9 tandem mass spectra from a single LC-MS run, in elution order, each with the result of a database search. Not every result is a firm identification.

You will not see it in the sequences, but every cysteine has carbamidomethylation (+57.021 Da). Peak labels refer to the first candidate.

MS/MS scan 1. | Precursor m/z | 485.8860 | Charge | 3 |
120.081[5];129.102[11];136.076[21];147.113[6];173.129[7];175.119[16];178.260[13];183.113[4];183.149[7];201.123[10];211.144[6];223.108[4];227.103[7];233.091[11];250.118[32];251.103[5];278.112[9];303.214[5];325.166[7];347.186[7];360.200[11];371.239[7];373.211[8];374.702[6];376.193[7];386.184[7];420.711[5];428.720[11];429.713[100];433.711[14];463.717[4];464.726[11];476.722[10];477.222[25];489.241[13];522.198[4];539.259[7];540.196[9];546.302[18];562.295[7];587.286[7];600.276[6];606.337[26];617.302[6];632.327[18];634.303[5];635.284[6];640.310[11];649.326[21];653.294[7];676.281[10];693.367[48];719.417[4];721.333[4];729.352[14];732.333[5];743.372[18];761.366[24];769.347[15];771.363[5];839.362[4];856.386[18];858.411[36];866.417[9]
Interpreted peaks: 175.119 = y1 +R | 360.200 = y3 +AN | 489.241 = y4 +E | 617.302 = y5 +Q | 732.333 = y6 +D | 540.196 = b5 | 653.294 = b6 +I | 839.362 = b8 +AD | 600.276 = y5-17 | 522.198 = b5-18 | 635.284 = b6-18
Ranked matches:
1. GHEDTIADQEANR [highly likely, 90%]
PTMs: none
Precursor mass error: -1.7 ppm
Matched intensity: 11%
Bond coverage: 7 of 12
Organism: Mus musculus
Order not shown by the fragments: G1-T5, A11-N12
Probably co-isolated: LSETYSNR [z=2] - 201.123 = b2 | 376.193 = y3 | 539.259 = y4 | 640.310 = y5 | 769.347 = y6 | 856.386 = y7

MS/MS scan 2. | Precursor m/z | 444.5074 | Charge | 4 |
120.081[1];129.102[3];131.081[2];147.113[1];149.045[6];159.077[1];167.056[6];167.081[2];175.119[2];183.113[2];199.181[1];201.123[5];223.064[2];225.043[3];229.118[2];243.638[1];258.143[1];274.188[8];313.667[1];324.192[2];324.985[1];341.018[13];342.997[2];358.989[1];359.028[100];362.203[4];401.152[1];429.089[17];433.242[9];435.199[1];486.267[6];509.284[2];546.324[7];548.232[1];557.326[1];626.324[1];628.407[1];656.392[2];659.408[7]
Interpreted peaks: 147.113 = y1 +K | 509.284 = y4 +PHQ | 557.326 = b5 | 656.392 = b6 +V | 129.102 = y1-18 | 258.143 = y2-17
Ranked matches:
1. RGLVMVKPGSIQPHQK [highly likely, 90%]
PTMs: none
Precursor mass error: -1.7 ppm
Matched intensity: 4%
Bond coverage: 4 of 15
Organism: Mus musculus
Order not shown by the fragments: R1-M5, K7-Q12, P13-Q15

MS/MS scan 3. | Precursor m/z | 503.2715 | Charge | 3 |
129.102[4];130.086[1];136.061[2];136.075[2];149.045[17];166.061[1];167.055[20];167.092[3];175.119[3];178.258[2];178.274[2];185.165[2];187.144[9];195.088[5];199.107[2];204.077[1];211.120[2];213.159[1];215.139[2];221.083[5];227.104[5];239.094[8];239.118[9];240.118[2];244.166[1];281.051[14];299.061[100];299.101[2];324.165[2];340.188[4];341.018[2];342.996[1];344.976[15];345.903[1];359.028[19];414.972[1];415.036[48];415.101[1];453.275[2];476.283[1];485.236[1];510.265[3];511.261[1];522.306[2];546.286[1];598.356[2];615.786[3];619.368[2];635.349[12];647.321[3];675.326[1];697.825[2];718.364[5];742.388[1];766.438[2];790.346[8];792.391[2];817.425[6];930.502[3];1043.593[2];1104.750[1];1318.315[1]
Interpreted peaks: 175.119 = y1 +R | 510.265 = y4 +AYT | 647.321 = y5 +H | 324.165 = y5^2 | 718.364 = y6 +A | 817.425 = y7 +V | 930.502 = y8 +L | 1043.593 = y9 +L | 522.306 = y9^2 | 635.349 = y11^2 +PE | 239.118 = b2 +TH | 211.120 = a2 | 136.075 = imm Y
Ranked matches:
1. THPELLVAHAYTR [highly likely, 90%]
PTMs: none
Precursor mass error: -1.1 ppm
Matched intensity: 14%
Bond coverage: 8 of 12
Organism: Mus musculus
Order not shown by the fragments: T1-H2, P3-E4, A10-T12

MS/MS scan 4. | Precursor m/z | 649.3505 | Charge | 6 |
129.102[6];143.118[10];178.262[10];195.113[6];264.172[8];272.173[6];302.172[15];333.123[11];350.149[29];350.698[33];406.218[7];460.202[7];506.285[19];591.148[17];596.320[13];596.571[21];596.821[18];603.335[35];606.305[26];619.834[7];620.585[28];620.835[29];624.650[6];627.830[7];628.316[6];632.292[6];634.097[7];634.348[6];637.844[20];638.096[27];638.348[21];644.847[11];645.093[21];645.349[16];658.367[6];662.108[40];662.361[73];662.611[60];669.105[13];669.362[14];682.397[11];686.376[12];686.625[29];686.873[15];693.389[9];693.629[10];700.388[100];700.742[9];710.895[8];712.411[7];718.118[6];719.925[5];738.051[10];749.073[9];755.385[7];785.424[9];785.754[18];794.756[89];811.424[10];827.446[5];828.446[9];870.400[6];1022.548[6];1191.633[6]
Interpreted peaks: 272.173 = y2 +PR | 506.285 = y4 +PH | 603.335 = y5 +P | 302.172 = y5^2 | 700.388 = y6 +P | 350.698 = y6^2 | 828.446 = y7 +Q | 658.367 = y12^2 | 634.348 = b12^2 | 749.073 = b21^3 | 1191.633 = b22^2 +H | 794.756 = b22^3 | 811.424 = y7-17 | 406.218 = y7-17^2 | 143.118 = a2
Ranked matches:
1. GLLVDRPSETKAEEQGAPRPLHPPPPPPVQPPPHPR [highly likely, 90%]
PTMs: none
Precursor mass error: -2.8 ppm
Matched intensity: 32%
Bond coverage: 9 of 35
Organism: Mus musculus
Order not shown by the fragments: G1-A12, E13-L21, P25-V29, P33-H34, P35-R36

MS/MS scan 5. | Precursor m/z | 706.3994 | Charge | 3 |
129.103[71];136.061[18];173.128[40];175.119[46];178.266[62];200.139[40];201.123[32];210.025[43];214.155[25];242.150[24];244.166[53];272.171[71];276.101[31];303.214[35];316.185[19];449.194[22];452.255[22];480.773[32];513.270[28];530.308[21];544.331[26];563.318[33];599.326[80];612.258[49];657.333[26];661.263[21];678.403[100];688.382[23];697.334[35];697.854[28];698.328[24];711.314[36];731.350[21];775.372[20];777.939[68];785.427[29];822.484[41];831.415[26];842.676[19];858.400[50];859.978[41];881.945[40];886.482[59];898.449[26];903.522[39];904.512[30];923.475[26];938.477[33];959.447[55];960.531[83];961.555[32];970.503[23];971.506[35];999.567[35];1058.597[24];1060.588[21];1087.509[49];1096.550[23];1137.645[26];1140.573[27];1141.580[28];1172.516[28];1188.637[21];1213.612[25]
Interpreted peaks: 175.119 = y1 +R | 678.403 = y6 | 903.522 = y8 +PQ | 452.255 = y8^2 | 960.531 = y9 +G | 480.773 = y9^2 | 530.308 = y10^2 +V | 1188.637 = y11 +E | 777.939 = y15^2 | 201.123 = b2 +SI | 563.318 = b5 +AKY | 1058.597 = b10 | 886.482 = y8-17 | 599.326 = b12-17^2 | 173.128 = a2 | 244.166 = a3
Ranked matches:
1. SIAKYPVGIEVGPQPHGVLR [highly likely, 90%]
PTMs: none
Precursor mass error: -1.4 ppm
Matched intensity: 33%
Bond coverage: 8 of 19
Organism: Mus musculus
Order not shown by the fragments: S1-I2, A3-Y5, P6-I9, P13-Q14, P15-L19

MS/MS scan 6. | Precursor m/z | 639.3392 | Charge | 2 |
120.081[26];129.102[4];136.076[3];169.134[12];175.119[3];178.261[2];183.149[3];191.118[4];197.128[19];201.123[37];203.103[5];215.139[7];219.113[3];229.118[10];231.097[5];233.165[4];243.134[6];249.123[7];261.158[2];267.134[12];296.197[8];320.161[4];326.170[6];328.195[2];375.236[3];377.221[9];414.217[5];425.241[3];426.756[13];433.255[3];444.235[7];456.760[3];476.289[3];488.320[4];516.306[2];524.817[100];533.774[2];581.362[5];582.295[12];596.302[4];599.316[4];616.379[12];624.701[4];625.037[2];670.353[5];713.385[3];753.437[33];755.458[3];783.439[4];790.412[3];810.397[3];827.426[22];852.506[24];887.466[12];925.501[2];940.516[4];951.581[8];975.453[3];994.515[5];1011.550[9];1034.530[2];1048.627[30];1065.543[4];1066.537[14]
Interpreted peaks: 267.134 = y2 +FT | 229.118 = b2 +DI | 713.385 = b6 | 827.426 = b7 +N | 414.217 = b7^2 | 940.516 = b8 +I | 1011.550 = b9 +A | 249.123 = y2-18 | 320.161 = y3-18 | 810.397 = b7-17 | 994.515 = b9-17 | 201.123 = a2 | 120.081 = imm F
Ranked matches:
1. DILKENNIAFT [almost certain, 99%]
PTMs: none
Precursor mass error: -1.9 ppm
Matched intensity: 25%
Bond coverage: 5 of 10
Organism: Mus musculus
Order not shown by the fragments: D1-I2, L3-N6, F10-T11
Probably co-isolated: DIPVVHQLLSR [z=2] - 175.119 = y1 | 326.170 = b3 | 375.236 = y3 | 425.241 = b4 | 488.320 = y4 | 616.379 = y5 | 753.437 = y6 | 852.506 = y7 | 1048.627 = y9

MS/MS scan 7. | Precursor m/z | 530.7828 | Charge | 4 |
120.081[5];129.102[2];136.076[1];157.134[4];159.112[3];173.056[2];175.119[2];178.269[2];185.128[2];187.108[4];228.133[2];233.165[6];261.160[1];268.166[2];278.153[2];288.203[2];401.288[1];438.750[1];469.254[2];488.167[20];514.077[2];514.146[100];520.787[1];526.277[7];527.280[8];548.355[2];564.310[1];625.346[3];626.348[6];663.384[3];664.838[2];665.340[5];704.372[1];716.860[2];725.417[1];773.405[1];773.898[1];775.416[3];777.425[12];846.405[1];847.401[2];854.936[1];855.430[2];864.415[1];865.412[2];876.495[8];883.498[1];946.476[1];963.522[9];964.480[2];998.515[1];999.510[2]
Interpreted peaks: 278.153 = y2 +MK | 716.860 = y12^2 | 773.405 = y13^2 +I | 854.936 = y14^2 +Y | 185.128 = b2 +AI | 129.102 = y1-18 | 157.134 = a2 | 526.277 = prec-18^4 | 136.076 = imm Y | 855.430 = y14^2+i
Ranked matches:
1. AILNYIATKYDLYGKDMK [highly likely, 90%]
PTMs: none
Precursor mass error: -0.1 ppm
Matched intensity: 9%
Bond coverage: 5 of 17
Order not shown by the fragments: A1-I2, L3-N4, A7-D16, M17-K18

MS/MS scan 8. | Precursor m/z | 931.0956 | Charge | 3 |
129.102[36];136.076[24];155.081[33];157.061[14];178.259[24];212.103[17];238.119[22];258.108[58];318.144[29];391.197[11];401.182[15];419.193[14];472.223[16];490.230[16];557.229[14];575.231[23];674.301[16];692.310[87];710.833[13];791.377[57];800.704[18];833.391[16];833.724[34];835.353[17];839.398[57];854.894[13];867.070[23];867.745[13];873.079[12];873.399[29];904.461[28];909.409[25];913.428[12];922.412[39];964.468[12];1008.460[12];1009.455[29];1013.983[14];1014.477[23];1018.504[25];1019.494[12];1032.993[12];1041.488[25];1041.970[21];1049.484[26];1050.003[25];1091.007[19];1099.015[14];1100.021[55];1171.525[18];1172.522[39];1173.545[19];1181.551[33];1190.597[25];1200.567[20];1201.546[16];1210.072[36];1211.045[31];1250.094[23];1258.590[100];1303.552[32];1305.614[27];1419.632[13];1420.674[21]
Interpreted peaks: 692.310 = y6 | 791.377 = y7 +V | 904.461 = y8 +L | 1018.504 = y9 +N | 1190.597 = y11 +TA | 1305.614 = y12 +D | 1013.983 = y18^2 | 1049.484 = y19^2 +A | 1100.021 = y20^2 +T | 1181.551 = y21^2 +Y | 1210.072 = y22^2 +G | 1258.590 = y23^2 +P | 839.398 = y23^3 | 873.079 = y24^3 +T | 674.301 = y6-18 | 1091.007 = y20-18^2 | 1201.546 = y22-17^2 | 157.061 = b2-18 | 258.108 = b3-18 | 1041.488 = b20-18^2 | 1041.970 = b20-17^2 | 155.081 = int(PG) | 318.144 = int(PGY) | 391.197 = int(FKD) | 419.193 = int(TPGY) | 490.230 = int(PGYTA) | 136.076 = imm Y | 1014.477 = y18^2+i
Ranked matches:
1. SSTPGYTATEDTFKDTANLVKEDSDV [highly likely, 90%]
PTMs: none
Precursor mass error: -2.5 ppm
Matched intensity: 55%
Bond coverage: 13 of 25
Organism: Mus musculus
Order not shown by the fragments: T9-K14, T16-A17, K21-V26

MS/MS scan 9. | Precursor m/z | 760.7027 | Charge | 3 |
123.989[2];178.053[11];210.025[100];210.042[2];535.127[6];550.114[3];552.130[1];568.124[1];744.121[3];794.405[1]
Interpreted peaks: 794.405 = y6
Ranked matches:
1. ICTVQPNPDYGGAITFLEER [about even, 60%]

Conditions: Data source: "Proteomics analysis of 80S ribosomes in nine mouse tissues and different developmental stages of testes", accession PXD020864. Taxonomy: Mus musculus. Experimental condition: material: kidney; time: adult; extract: 80S ribosome (monosome) proteins. Protease: trypsin. MS instrument: Orbitrap Fusion Lumos | fragmentation: HCD.